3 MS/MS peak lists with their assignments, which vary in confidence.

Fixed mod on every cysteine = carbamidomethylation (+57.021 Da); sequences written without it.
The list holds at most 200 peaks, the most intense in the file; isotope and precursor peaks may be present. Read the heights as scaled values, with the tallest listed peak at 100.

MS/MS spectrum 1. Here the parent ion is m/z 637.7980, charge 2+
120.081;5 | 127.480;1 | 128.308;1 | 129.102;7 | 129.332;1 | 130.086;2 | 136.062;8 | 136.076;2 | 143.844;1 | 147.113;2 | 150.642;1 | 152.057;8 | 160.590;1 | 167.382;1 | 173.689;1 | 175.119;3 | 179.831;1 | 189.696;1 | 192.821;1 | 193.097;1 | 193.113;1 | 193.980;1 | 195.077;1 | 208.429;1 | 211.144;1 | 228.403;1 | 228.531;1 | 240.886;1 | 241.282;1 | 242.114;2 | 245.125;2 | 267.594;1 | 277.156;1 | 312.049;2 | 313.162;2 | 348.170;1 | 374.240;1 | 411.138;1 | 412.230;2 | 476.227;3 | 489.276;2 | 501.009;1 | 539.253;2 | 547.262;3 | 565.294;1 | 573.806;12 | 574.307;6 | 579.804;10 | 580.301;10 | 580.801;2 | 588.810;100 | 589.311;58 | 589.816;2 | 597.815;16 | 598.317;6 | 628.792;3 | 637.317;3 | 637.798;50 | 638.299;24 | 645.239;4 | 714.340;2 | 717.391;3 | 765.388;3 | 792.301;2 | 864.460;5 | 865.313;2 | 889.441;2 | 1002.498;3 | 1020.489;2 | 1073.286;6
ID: RSS[Phospho]VFENISR
Confidence in the match: possible
Other candidates: RS[Phospho]SVFENISR, possible
Observed mass: 1273.581 Da
Interpreted peaks (first sequence):
120.081	imm F
175.119	y1
245.125	y2-NH3
313.162	b3-H3PO4
411.138	b3
412.230	b4-H3PO4
489.276	y4
588.810	precursor-H3PO4^2
589.311	precursor-H3PO4^2 isotope
589.816	precursor-H3PO4^2 2nd isotope
628.792	precursor-H2O^2
637.798	precursor^2
638.299	precursor^2 isotope
765.388	y6
864.460	y7
1002.498	b9-H3PO4

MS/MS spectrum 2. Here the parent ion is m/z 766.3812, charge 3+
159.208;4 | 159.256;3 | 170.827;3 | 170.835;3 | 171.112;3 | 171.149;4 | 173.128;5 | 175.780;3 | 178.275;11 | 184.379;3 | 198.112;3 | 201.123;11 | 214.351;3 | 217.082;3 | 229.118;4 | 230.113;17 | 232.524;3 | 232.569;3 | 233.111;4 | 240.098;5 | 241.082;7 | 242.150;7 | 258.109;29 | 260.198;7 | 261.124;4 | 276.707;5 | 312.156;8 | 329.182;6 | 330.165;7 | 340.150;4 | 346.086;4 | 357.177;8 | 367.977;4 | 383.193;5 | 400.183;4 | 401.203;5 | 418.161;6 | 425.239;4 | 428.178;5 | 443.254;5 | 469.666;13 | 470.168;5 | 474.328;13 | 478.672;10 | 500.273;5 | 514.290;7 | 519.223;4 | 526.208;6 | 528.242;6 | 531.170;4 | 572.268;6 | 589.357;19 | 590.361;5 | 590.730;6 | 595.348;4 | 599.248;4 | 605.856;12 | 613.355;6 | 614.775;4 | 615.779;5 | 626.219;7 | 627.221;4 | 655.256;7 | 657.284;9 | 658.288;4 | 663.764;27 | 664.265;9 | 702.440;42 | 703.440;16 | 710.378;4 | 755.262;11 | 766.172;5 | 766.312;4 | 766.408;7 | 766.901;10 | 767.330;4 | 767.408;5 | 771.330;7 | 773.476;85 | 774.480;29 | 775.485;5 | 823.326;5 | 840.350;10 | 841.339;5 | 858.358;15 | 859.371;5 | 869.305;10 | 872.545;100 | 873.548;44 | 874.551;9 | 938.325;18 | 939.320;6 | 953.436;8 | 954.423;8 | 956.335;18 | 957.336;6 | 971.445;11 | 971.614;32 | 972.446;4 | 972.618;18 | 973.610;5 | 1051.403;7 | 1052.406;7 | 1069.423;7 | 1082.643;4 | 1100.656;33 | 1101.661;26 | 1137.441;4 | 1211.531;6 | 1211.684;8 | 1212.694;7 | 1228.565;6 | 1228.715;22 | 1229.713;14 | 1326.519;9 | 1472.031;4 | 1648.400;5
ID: TQS[Phospho]TQENSLQEVVAIDTLLK
Confidence in the match: likely
Other candidates: TQST[Phospho]QENSLQEVVAIDTLLK, unlikely
Observed mass: 2296.122 Da
Interpreted peaks (first sequence):
171.112	int. VA
173.128	int. SL-CO
201.123	int. SL
217.082	int. DT
229.118	int. EV
230.113	b2
240.098	int. QE-H2O
242.150	int. LQ
258.109	int. QE
260.198	y2
312.156	int. IDT-H2O
329.182	int. SLQ
330.165	int. IDT
357.177	int. QEV
400.183	b4-H3PO4
401.203	int. AIDT
443.254	int. IDTL
474.328	y4
528.242	b5-H3PO4
589.357	y5
590.361	y5 isotope
605.856	y11-H2O^2
626.219	b5
627.221	b5 isotope
657.284	b6-H3PO4
658.288	b6-H3PO4 isotope
702.440	y6
703.440	y6 isotope
755.262	b6
771.330	b7-H3PO4
773.476	y7
774.480	y7 isotope
775.485	y7 2nd isotope
858.358	b8-H3PO4
859.371	b8-H3PO4 isotope
869.305	b7
872.545	y8
873.548	y8 isotope
874.551	y8 2nd isotope
938.325	b8-H2O
939.320	b8-H2O isotope
956.335	b8
957.336	b8 isotope
971.445	b9-H3PO4
971.614	y9
972.446	b9-H3PO4 isotope
972.618	y9 isotope
973.610	y9 2nd isotope
1051.403	b9-H2O
1052.406	b9-H2O isotope
1069.423	b9
1082.643	y10-H2O
1100.656	y10
1101.661	y10 isotope
1211.684	y11-NH3
1212.694	y11-NH3 isotope
1228.715	y11
1229.713	y11 isotope
1326.519	b11

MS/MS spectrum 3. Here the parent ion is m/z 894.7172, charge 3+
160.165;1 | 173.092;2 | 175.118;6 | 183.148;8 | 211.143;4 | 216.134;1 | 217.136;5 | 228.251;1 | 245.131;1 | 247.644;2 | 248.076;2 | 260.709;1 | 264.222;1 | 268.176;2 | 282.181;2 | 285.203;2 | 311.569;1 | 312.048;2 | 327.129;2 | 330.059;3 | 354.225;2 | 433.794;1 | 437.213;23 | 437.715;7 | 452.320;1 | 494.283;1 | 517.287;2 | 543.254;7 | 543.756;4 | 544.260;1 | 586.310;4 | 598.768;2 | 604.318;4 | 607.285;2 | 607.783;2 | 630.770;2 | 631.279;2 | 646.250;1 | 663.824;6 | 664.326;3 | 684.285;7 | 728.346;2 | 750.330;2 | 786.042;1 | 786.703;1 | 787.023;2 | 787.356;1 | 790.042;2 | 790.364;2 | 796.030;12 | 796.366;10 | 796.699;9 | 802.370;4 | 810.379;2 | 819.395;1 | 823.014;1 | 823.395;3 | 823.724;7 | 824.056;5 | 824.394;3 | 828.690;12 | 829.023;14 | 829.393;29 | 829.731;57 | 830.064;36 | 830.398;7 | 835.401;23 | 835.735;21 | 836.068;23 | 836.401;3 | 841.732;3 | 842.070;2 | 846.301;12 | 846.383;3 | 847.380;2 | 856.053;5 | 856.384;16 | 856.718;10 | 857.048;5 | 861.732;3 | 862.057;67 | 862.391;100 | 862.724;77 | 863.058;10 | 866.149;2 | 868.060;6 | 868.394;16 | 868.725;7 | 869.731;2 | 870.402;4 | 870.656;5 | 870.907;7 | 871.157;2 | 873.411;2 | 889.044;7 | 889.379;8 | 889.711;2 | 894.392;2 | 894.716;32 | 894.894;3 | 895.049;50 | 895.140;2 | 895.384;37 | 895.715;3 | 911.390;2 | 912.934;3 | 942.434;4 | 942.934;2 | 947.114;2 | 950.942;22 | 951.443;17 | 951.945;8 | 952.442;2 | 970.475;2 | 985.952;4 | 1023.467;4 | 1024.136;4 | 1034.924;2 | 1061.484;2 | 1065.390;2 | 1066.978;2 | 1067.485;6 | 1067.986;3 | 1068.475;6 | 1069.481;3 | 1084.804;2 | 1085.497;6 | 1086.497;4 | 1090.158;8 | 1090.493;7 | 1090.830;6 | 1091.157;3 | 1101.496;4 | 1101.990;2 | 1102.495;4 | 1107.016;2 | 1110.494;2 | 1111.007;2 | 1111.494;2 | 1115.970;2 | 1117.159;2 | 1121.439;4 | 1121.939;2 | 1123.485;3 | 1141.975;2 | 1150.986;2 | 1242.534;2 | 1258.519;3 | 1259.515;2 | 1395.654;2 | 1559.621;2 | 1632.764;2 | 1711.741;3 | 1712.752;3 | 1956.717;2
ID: KRS[Phospho]YS[Phospho]PNAYEIQPDYSEYRR
Confidence in the match: confident
Molecular formula: C111H166N32O42P2 | Calculated mass: 2681.1313 Da | Observed mass: 2681.130 Da | Order taken from the database: K1-R2, Y4-S5, P6-Y9, P13-D14, Y15-E17, Y18-R19
Interpreted peaks:
175.118	y1
247.644	y3^2
268.176	b2-NH3
285.203	b2
354.225	b3-H3PO4
437.213	y6^2
437.715	y6^2 isotope
494.283	y3
517.287	b4-H3PO4
543.254	y8^2
543.756	y8^2 isotope
544.260	y8^2 2nd isotope
598.768	y9-NH3^2
607.285	y9^2
607.783	y9^2 isotope
663.824	y10^2
664.326	y10^2 isotope
684.285	b5-H3PO4
728.346	y11^2
750.330	b12-H3PO4^2
856.384	y6-NH3
862.057	precursor-H3PO4^3
862.391	precursor-H3PO4^3 isotope
862.724	precursor-H3PO4^3 2nd isotope
863.058	precursor-H3PO4^3 3rd isotope
873.411	y6
889.044	precursor-NH3^3
889.379	precursor-NH3^3 isotope
889.711	precursor-NH3^3 2nd isotope
894.716	precursor^3
895.049	precursor^3 isotope
895.384	precursor^3 2nd isotope
895.715	precursor^3 3rd isotope
942.434	y15-NH3^2
942.934	y15-NH3^2 isotope
950.942	y15^2
951.443	y15^2 isotope
951.945	y15^2 2nd isotope
952.442	y15^2 3rd isotope
1066.978	y17-H3PO4^2
1067.485	y8-H2O
1068.475	y8-NH3
1069.481	y8-NH3 isotope
1085.497	y8
1086.497	y8 isotope
1115.970	y17^2
1258.519	b10-H3PO4
1259.515	b10-H3PO4 isotope
1711.741	b14-H3PO4
1712.752	b14-H3PO4 isotope

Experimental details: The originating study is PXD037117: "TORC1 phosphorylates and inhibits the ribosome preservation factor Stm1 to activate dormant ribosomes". Species in the dataset: Saccharomyces cerevisiae and Homo sapiens. MS/MS acquired on Orbitrap Fusion Lumos.